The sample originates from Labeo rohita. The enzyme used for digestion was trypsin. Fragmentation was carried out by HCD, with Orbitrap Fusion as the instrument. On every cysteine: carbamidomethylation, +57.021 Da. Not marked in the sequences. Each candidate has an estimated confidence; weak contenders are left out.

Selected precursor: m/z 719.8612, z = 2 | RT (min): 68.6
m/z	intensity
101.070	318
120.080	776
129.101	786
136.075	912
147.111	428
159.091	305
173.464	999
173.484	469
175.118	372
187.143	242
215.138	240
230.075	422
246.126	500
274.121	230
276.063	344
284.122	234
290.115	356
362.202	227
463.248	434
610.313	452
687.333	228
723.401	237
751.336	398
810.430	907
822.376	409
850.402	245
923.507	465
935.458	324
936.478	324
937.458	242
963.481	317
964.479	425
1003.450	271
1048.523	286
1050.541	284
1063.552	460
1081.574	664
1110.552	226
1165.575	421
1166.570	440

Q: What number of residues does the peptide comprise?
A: Residues: 13.

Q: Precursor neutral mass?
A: 1437.708 Da, which is the difference m/z − 1.00728 multiplied by 2.

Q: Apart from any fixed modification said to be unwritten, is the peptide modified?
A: Modifications to report: none.

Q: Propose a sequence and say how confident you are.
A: DNQGTLSLFTNTK
Probability correct: 99%

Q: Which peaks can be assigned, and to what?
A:
imm(Q)	101.070
imm(F)	120.080
y1-H2O	129.101
y1	147.111
b2	230.075
y3	362.202
y4	463.248
y5	610.313
y6	723.401
y7	810.430
y8	923.507
y10	1081.574

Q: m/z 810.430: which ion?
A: You are looking at y7 at m/z 810.430, which corresponds to the last 7 residues (SLFTNTK), charge 1+.